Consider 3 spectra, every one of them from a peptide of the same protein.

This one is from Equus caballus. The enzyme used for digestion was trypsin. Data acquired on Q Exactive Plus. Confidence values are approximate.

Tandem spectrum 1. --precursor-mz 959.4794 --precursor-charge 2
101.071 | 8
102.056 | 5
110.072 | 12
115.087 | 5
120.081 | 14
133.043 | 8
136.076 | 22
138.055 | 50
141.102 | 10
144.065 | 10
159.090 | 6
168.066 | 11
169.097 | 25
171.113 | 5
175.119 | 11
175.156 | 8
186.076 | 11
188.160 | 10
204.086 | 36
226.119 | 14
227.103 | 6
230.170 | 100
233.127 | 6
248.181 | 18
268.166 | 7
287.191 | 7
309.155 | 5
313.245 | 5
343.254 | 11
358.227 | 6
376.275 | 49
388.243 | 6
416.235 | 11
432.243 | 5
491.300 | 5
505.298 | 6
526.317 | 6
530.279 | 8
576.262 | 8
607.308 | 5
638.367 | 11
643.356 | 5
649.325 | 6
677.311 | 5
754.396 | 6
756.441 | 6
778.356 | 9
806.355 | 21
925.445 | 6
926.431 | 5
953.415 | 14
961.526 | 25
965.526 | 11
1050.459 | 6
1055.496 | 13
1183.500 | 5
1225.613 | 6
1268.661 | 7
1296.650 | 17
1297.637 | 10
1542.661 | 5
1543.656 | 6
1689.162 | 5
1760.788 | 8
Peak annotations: 376.28 (y1) | 491.30 (y2) | 638.37 (y3) | 965.53 (y6) | 287.19 (b1) | 416.24 (b2) | 576.26 (b3) | 677.31 (b4) | 806.36 (b5) | 953.42 (b6) | 1050.46 (b7) | 1542.66 (b11) | 388.24 (a2) | 778.36 (a5) | 102.06 (Imm-E) | 120.08 (Imm-F) | 133.04 (Imm-C(cam)) | 230.17 (tag ion) | 1543.66 (b11 13C)
Leading candidate: (tmt)-GEC(cam)TEFPMVFDK(tmt)
Chance of being right: 99%

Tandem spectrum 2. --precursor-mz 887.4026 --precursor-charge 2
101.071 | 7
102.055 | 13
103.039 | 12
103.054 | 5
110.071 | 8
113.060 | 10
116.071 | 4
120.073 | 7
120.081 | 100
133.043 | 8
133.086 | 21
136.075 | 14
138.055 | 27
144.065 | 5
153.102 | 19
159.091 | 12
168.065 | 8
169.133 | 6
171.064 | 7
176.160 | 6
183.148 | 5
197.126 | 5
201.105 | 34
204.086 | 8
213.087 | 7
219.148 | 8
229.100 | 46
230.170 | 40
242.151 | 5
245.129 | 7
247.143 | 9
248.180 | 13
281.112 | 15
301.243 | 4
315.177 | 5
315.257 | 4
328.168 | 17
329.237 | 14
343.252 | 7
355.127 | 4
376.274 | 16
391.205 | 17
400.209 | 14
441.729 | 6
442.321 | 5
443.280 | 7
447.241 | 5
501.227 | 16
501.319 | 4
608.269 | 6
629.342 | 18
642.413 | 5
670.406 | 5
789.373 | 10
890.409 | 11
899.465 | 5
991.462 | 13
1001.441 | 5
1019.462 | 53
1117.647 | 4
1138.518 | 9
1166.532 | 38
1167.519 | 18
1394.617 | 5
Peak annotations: 281.11 (y2) | 608.27 (y5) | 329.24 (b1) | 443.28 (b2) | 629.34 (b4) | 789.37 (b5) | 890.41 (b6) | 1019.46 (b7) | 1166.53 (b8) | 1394.62 (b10) | 1001.44 (b7-H2O) | 301.24 (a1) | 991.46 (a7) | 328.17 (int(PMV)) | 102.06 (Imm-E) | 120.08 (Imm-F) | 133.04 (Imm-C(cam)) | 230.17 (tag ion)
Leading candidate: (tmt)-VNGEC(cam)TEFPMVFD
Chance of being right: 99%

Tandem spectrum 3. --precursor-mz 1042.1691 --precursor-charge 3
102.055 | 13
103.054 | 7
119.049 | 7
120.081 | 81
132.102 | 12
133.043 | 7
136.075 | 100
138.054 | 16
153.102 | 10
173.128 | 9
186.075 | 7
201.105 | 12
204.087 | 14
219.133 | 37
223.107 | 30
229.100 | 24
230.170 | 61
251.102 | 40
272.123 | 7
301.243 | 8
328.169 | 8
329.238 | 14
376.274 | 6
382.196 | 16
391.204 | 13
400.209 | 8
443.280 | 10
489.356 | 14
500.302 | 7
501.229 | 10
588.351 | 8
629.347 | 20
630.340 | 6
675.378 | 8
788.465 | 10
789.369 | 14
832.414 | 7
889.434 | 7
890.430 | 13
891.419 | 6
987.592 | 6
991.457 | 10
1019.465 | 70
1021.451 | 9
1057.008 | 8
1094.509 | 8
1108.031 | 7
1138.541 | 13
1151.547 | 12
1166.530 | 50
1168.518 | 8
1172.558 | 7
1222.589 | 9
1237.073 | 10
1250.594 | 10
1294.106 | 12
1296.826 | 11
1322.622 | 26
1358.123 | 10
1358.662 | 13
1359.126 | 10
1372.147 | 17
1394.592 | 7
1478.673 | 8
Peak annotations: 132.10 (y1) | 219.13 (y2) | 382.20 (y3) | 329.24 (b1) | 443.28 (b2) | 500.30 (b3) | 629.35 (b4) | 789.37 (b5) | 890.43 (b6) | 1019.47 (b7) | 1166.53 (b8) | 1294.11 (b18++) | 1322.62 (b19++) | 1372.15 (b20++) | 301.24 (a1) | 1138.54 (a8) | 201.11 (int(PM-CO)) | 223.11 (int(YS-CO)) | 229.10 (int(PM)) | 251.10 (int(YS)) | 272.12 (int(DGV)) | 328.17 (int(PMV)) | 588.35 (int(K(tmt)TE)) | 102.06 (Imm-E) | 120.08 (Imm-F) | 133.04 (Imm-C(cam)) | 136.08 (Imm-Y) | 230.17 (tag ion)
Leading candidate: (tmt)-VNGEC(cam)TEFPMVFDK(tmt)TEEDGVYSL
Chance of being right: 99%

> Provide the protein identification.
Major allergen Equ c 1 (Q95182).

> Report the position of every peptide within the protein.
VNGECTEFPMVFD (79-91), VNGECTEFPMVFDKTEEDGVYSL (79-101), GECTEFPMVFDK (81-92).

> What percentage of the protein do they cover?
The sequence coverage is 23 of 187 residues, equal to 12%.